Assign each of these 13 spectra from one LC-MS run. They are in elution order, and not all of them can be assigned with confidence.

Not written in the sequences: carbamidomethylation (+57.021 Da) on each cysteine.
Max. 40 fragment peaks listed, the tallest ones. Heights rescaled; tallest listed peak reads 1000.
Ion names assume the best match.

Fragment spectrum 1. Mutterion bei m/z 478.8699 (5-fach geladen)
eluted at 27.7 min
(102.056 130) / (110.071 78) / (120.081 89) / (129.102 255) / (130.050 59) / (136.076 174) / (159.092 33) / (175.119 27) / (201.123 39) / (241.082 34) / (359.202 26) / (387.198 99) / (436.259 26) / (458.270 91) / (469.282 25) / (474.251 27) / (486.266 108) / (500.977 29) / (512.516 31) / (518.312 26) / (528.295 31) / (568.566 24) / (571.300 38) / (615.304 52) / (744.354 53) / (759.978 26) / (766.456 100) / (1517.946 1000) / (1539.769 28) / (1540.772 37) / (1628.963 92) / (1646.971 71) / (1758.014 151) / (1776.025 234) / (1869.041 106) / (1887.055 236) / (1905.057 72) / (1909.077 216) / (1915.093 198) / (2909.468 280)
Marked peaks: {"y6": 766.46, "y13": 1517.95, "y14 +E": 1646.97, "y15 +E": 1776.03, "y16 +E": 1905.06, "b3 +TRE": 387.20, "b4 +V": 486.27, "b5 +E": 615.30, "b6 +E": 744.35, "y14-H2O": 1628.96, "y15-H2O": 1758.01, "y16-H2O": 1887.06, "a3": 359.20, "a4": 458.27, "internal SL": 201.12, "immonium E": 102.06, "immonium H": 110.07}
Interpretation: TREVEEEPGLRSLKHNKRVL
Confidence in the match: probable, 90%
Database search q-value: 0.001
Stretches of unproven order: T1-E3, P8-K14, H15-L20

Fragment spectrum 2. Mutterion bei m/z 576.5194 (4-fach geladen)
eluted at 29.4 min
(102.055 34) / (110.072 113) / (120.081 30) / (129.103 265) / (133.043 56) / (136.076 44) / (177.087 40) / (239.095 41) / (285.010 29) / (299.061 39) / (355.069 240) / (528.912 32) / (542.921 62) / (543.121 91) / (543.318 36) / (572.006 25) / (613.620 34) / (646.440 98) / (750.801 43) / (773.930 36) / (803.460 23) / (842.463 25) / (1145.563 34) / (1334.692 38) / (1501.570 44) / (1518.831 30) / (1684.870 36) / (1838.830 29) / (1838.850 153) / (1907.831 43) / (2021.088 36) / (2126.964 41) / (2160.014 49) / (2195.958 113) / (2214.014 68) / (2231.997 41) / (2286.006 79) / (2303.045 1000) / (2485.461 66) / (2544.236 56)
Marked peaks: {"y2 +SA": 177.09, "y13 2+": 750.80, "b15": 1838.85, "b15 3+": 613.62, "b17 +CK": 2126.96, "b18 +S": 2214.01, "parent": 2303.05, "immonium E": 102.06, "immonium C(cam)": 133.04, "immonium Y": 136.08}
Interpretation: YRKLLEGEECRMSGECKSA
Confidence in the match: possible, 60%

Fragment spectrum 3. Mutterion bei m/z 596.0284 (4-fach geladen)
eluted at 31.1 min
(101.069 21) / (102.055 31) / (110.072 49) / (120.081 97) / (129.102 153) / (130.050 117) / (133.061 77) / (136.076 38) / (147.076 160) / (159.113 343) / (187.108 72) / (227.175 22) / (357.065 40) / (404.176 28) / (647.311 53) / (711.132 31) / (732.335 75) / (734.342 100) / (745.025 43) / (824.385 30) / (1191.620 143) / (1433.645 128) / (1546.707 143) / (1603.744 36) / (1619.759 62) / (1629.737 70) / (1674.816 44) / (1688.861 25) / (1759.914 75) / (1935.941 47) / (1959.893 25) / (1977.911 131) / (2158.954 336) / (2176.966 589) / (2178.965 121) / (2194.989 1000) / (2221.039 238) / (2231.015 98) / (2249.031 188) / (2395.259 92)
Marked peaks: {"y1 +N": 133.06, "y4 +PSS": 404.18, "y6 +SR": 647.31, "y7 +S": 734.34, "y21": 2194.99, "y21 3+": 732.34, "b2 +SV": 187.11, "b15": 1546.71, "b16 2+ +T": 824.39, "b19 +SSR": 1977.91, "b22 +PSS": 2249.03, "y21-H2O": 2176.97, "b16-H2O": 1629.74, "b19-H2O": 1959.89, "b22-H2O": 2231.02, "a2": 159.11, "a22": 2221.04, "immonium F": 120.08, "immonium Y": 136.08}
Interpretation: SVSSSSYRRMFGGSGTSSRPSSN
Confidence in the match: probable, 90%
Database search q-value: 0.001
Stretches of unproven order: S1-V2, S3-G15, S18-R19, P20-S22

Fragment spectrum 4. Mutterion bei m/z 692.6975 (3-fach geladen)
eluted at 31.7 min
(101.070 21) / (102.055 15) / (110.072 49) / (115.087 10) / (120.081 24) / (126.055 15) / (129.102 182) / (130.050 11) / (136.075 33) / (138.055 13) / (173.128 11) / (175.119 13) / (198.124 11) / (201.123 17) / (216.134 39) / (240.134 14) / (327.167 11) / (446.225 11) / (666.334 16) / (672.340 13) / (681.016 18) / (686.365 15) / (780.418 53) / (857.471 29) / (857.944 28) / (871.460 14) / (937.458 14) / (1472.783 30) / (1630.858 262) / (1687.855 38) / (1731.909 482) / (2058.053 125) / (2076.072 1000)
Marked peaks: {"y13": 1472.78, "y14 2+ +S": 780.42, "y15 +A": 1630.86, "y16 +T": 1731.91, "b1 +[Acetyl]-S": 130.05, "b4 +SKT": 446.23, "y16-NH3 2+": 857.94, "b3-H2O": 327.17, "a1": 102.06, "parent": 2076.07, "immonium Q": 101.07}
Interpretation: [Acetyl]-SSKTASTNSIAQARRTVQQ
Confidence in the match: probable, 90%
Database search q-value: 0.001
Stretches of unproven order: S2-K3, T7-Q19

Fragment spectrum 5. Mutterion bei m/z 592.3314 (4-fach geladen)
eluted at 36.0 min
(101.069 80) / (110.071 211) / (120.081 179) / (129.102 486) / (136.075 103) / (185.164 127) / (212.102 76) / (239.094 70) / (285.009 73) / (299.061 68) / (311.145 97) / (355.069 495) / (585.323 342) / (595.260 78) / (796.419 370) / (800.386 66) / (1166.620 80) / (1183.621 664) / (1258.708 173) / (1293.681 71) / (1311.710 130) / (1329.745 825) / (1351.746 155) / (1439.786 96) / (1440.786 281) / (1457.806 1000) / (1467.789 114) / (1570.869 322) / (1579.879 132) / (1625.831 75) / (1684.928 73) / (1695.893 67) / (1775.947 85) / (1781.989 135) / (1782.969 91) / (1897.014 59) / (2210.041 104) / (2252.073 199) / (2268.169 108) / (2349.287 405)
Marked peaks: {"y10": 1258.71, "y11 +A": 1329.75, "y12 +Q": 1457.81, "y14 +NI": 1684.93, "y15 +P": 1781.99, "y16 +D": 1897.01, "b5": 585.32, "b7 +PN": 796.42, "y1-H2O": 129.10, "y12-H2O": 1439.79, "y12-NH3": 1440.79, "internal PN": 212.10, "immonium Q": 101.07}
Interpretation: KLEVDPNIQAVRTQEKEQIK
Confidence in the match: probable, 90%
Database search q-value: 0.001
Stretches of unproven order: K1-V4, V11-K20

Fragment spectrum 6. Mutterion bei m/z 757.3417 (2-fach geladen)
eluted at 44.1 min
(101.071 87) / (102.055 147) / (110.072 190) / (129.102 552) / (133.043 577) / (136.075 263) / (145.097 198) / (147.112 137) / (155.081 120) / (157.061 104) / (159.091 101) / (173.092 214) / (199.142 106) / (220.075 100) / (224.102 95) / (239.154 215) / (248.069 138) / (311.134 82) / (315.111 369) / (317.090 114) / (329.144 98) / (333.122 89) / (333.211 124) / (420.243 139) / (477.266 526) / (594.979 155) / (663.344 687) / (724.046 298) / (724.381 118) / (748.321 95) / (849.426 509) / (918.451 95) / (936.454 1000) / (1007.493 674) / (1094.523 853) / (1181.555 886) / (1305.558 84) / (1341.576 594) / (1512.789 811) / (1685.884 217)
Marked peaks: {"y1 +K": 147.11, "y3 +SV": 333.21, "y4 +S": 420.24, "y5 +G": 477.27, "y6 +W": 663.34, "y7 +W": 849.43, "y8 +S": 936.45, "y9 +A": 1007.49, "y10 +S": 1094.52, "y11 +S": 1181.56, "y12 +C": 1341.58, "b2 +AT": 173.09, "b3 +C": 333.12, "y1-H2O": 129.10, "y8-H2O": 918.45, "b2-H2O": 155.08, "b3-H2O": 315.11, "a2": 145.10, "internal CS-CO": 220.08, "internal CS": 248.07, "immonium C(cam)": 133.04, "immonium W": 159.09}
Interpretation: ATCSSASWWGSSVK
Confidence in the match: confident, 99%
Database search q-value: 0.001
Stretches of unproven order: A1-T2, S12-V13

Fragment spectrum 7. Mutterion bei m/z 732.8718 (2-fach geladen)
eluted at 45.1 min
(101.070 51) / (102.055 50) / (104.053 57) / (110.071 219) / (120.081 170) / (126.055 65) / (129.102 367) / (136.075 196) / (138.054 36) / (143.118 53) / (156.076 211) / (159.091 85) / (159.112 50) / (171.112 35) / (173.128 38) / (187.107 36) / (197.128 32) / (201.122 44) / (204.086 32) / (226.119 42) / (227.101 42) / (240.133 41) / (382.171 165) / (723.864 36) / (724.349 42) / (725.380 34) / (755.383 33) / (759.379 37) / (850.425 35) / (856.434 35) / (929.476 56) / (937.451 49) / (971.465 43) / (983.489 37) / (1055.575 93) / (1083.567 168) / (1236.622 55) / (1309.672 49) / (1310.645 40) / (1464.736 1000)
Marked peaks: {"y1 +H": 156.08, "y3 +PE": 382.17, "y7": 937.45, "y9 +WI": 1236.62, "b8": 1083.57, "b10 +PE": 1309.67, "a2": 201.12, "a8": 1055.58, "parent-H2O 2+": 723.86, "parent-NH3 2+": 724.35, "parent": 1464.74, "immonium E": 102.06, "immonium H": 110.07, "immonium Y": 136.08, "immonium W": 159.09}
Interpretation: LDWIHRYVPEH
Confidence in the match: probable, 90%
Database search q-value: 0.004
Stretches of unproven order: L1-D2, W3-I4, H5-V8, P9-E10

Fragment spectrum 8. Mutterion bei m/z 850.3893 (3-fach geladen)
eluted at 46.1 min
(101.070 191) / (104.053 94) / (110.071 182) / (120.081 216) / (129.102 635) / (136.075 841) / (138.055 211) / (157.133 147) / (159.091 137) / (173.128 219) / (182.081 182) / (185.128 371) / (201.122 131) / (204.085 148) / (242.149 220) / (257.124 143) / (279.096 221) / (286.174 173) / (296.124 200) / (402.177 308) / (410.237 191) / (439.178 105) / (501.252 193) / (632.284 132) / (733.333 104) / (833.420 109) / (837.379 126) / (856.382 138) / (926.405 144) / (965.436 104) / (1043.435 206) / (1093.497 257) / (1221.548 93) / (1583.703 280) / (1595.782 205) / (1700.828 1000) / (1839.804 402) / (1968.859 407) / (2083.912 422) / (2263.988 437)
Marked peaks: {"y1 +Y": 182.08, "y2 +N": 296.12, "y6": 837.38, "y7 +Q": 965.44, "y8 +Q": 1093.50, "y9 +Q": 1221.55, "y19": 2263.99, "b2 +IA": 185.13, "b3 +T": 286.17, "b9": 926.41, "y2-NH3": 279.10, "a2": 157.13, "internal PPED": 439.18, "immonium Q": 101.07, "immonium M": 104.05, "immonium Y": 136.08}
Interpretation: IATPPEDSDMASLQQQRQEQNY
Confidence in the match: probable, 90%
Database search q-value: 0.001
Stretches of unproven order: I1-A2, P4-D9, M10-L13, R17-Q20

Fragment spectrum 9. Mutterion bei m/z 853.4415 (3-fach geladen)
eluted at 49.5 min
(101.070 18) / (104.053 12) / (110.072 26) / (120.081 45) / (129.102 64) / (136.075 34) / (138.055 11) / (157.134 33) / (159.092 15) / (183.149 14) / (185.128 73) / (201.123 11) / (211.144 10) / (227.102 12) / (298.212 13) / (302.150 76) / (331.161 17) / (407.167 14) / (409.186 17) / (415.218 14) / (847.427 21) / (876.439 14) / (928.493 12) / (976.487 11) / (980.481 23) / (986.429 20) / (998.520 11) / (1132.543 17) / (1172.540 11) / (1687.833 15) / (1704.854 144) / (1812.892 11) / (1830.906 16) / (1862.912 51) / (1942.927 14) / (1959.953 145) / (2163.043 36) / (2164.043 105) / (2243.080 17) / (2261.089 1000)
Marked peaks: {"y2 +PW": 302.15, "y15 2+": 876.44, "y17 2+ +AE": 976.49, "y19 +PD": 2164.04, "y20 +P": 2261.09, "b2 +AL": 185.13, "b3 +L": 298.21, "y16-H2O": 1862.91, "y20-H2O": 2243.08, "a2": 157.13, "parent-H2O 3+": 847.43, "internal LP-CO": 183.15, "internal LP": 211.14, "internal EP": 227.10, "immonium Q": 101.07, "immonium H": 110.07, "immonium F": 120.08, "immonium W": 159.09}
Interpretation: ALLPPDAEGPHGQFVQDKKVEPW
Confidence in the match: probable, 90%
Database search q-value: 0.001
Stretches of unproven order: A1-L2, P5-D6, A7-E8, G9-E21, P22-W23

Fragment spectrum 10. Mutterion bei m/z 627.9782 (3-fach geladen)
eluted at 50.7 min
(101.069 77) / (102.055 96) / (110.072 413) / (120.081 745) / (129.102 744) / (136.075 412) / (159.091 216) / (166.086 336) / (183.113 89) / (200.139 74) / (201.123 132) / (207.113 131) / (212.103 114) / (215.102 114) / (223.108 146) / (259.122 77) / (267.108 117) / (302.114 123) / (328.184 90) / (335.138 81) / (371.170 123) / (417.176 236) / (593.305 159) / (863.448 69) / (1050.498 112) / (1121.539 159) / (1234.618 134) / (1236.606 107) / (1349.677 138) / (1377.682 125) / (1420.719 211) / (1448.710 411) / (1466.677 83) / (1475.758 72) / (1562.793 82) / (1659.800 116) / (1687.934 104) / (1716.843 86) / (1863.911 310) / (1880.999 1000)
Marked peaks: {"y1 +F": 166.09, "y2 +G": 223.11, "b2 +VD": 215.10, "b3 +I": 328.18, "b11": 1377.68, "b12 +A": 1448.71, "b14 +PN": 1659.80, "b15 +G": 1716.84, "y4-NH3": 417.18, "y12-NH3": 1466.68, "a11": 1349.68, "a12": 1420.72, "immonium E": 102.06, "immonium F": 120.08, "immonium Y": 136.08}
Interpretation: VDIAKECERYLAPNGF
Confidence in the match: probable, 90%
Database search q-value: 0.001
Stretches of unproven order: V1-D2, A4-L11, P13-N14

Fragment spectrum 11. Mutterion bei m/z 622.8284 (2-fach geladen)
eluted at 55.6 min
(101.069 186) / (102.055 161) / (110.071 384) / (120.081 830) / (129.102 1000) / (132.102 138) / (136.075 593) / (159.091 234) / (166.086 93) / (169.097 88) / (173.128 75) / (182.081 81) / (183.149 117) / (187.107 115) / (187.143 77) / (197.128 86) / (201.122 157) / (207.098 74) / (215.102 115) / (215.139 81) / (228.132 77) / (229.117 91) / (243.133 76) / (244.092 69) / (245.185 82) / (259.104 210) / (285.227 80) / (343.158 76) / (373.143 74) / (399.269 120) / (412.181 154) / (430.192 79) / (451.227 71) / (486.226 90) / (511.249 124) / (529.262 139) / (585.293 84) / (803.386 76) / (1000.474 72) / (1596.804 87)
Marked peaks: {"y1 +L": 132.10, "y2 +L": 245.19, "b2 +VD": 215.10, "b3 +Q": 343.16, "b4 +S": 430.19, "b5 +V": 529.26, "b10": 1000.47, "b4-H2O": 412.18, "b5-H2O": 511.25, "a2": 187.11, "immonium Q": 101.07}
Interpretation: VDQSVVNSGNLL
Confidence in the match: confident, 99%
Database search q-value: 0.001
Stretches of unproven order: V1-D2, V6-N10

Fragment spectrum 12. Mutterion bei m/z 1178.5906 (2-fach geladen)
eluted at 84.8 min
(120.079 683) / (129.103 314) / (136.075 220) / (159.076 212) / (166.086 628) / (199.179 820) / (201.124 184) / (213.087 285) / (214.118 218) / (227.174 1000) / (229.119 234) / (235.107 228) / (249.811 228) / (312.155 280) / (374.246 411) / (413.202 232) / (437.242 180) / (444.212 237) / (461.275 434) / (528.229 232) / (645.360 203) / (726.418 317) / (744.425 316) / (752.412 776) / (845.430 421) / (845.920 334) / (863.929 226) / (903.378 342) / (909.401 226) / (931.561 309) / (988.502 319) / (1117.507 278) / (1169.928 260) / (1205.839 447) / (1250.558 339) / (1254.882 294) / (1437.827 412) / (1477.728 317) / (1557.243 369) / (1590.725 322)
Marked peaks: {"y1 +F": 166.09, "y4 +ISA": 437.24, "b2 +II": 227.17, "b3 +F": 374.25, "b4 +S": 461.28, "b6 +PS": 645.36, "b7 +V": 744.43, "b9 +ED": 988.50, "b7-H2O": 726.42, "a2": 199.18, "internal PSVE": 413.20, "internal NVET": 444.21, "internal PSVED": 528.23, "immonium F": 120.08}
Interpretation: IIFSPSVEDFGGNINVETISAF
Confidence in the match: probable, 90%
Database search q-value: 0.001
Stretches of unproven order: P5-S6, E8-D9, F10-T18, I19-A21

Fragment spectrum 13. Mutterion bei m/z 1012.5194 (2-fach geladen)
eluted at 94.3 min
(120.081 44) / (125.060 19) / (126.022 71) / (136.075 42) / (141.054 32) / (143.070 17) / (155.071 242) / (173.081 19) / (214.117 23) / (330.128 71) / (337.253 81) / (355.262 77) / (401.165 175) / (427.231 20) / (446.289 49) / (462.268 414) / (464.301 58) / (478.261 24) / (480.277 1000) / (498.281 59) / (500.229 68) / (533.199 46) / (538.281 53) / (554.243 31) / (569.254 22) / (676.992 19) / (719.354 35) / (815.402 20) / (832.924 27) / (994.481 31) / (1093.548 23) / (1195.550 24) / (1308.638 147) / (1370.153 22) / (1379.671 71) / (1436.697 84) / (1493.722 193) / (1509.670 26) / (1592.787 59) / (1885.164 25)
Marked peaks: {"b3 +[Acetyl]-TDA": 330.13, "b4 +A": 401.17, "b5 +V": 500.23, "b11": 1195.55, "b12 +L": 1308.64, "b13 +A": 1379.67, "b14 +G": 1436.70, "b15 +G": 1493.72, "b16 +V": 1592.79, "b6-H2O": 569.25, "internal GGV": 214.12, "immonium F": 120.08}
Interpretation: [Acetyl]-TDAAVSFAKDFLAGGVAAAIS
Confidence in the match: probable, 90%
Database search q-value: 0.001
Stretches of unproven order: T1-A3, S6-F11, A17-S21

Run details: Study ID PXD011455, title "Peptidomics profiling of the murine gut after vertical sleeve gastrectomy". The sample analysed here came from Mus musculus. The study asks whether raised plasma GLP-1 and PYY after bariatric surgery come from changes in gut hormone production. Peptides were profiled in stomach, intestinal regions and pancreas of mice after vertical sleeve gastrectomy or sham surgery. Conditions of this sample: extract: 80% acetonitrile supernatant, HLB solid phase extraction, reduced and alkylated peptides. Measurement was carried out with no protease digestion. Acquisition was done on Q Exactive.